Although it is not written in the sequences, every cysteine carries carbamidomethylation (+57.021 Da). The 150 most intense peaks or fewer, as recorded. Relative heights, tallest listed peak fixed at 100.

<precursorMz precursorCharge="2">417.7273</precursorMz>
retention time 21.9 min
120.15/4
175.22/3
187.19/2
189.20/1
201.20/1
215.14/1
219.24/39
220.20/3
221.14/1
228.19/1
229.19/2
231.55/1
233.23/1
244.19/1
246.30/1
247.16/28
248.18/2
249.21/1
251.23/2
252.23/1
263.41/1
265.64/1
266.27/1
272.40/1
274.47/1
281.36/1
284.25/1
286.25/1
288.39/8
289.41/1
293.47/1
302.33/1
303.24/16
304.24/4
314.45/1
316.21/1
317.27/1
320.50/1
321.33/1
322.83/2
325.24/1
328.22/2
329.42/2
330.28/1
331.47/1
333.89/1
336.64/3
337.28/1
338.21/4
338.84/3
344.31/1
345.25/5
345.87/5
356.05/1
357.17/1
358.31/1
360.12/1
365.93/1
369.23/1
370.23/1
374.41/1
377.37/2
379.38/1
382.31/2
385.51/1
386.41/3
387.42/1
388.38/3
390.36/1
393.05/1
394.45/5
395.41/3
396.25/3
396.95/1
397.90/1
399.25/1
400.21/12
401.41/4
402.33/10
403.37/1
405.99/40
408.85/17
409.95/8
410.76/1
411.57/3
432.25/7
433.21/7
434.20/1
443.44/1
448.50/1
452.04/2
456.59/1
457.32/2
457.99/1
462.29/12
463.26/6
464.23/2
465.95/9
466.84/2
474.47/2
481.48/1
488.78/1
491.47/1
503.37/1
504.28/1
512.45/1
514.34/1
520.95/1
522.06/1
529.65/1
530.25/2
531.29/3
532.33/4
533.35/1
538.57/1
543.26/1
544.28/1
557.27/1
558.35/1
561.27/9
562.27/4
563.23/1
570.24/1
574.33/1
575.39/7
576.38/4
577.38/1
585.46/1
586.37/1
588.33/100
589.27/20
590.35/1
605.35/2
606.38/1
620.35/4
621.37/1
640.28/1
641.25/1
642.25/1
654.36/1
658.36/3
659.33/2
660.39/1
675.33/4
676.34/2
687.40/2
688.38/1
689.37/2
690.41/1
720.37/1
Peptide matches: {"FVGEVGAR": "99%"}
Modified residues: none; Chemical formula: C37H59N11O11; Calculated mass: 833.4396 Da; Matched intensity: 42%; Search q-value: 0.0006; From protein: Formimidoyltransferase-cyclodeaminase (FTCD, O95954); Location: 343-350; Protein's organism: Homo sapiens; Residues the ladder does not order: G6-A7
Fragment ions: y(1) 175.22, a(2) 219.24, b(2) 247.16, y(3) 303.24, y(4) 402.33, y(4) isotope 403.37, prec-H2O++ 408.85, y(5) 531.29, b(5) 532.33, b(5) isotope 533.35, a(6) 561.27, y(6) 588.33, y(7) 687.40, y(7) isotope 688.38

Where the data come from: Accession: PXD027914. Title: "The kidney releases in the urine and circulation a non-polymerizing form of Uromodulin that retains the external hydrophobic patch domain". Sample source (organism): Homo sapiens. Recorded for this sample: method: Orbitrap Fusion Lumos, trypsin digest, CID. Proteolytic enzyme: trypsin. How were the ions fragmented? By CID. Fragment masses are of low resolution, good to about 0.5 m/z.